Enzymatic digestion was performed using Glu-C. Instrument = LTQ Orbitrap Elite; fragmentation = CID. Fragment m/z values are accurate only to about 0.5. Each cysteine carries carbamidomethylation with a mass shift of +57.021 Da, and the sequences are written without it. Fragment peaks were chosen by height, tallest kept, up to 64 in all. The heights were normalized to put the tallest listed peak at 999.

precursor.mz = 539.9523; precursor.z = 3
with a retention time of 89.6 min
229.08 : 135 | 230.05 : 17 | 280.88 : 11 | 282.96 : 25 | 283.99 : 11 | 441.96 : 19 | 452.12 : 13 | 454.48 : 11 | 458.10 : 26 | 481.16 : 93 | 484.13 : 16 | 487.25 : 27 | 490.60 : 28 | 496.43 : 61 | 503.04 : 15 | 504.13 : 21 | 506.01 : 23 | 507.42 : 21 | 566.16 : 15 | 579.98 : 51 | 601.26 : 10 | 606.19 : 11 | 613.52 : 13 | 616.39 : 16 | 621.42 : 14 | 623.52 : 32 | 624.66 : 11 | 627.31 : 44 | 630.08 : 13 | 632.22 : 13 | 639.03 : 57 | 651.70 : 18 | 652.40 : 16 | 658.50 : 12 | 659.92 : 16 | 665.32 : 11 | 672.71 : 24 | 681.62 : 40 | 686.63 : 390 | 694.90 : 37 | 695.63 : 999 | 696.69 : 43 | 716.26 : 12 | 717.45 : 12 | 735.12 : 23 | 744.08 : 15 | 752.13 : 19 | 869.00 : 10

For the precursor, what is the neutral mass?
1616.835 Da = 3 × (m/z − 1.00728).

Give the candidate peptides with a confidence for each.
PSVHKWFYISGSPL [confident, 99%]

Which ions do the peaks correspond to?
y2 (229.08); b9++ (579.98); b10++ (623.52); b12-H2O++ (686.63); b12++ (695.63)

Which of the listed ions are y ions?
y2.

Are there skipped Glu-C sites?
No missed sites.

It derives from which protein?
Inorganic pyrophosphatase (ppa1, P19117), residues 276 to 289.

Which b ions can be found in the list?
b9, b10 and b12.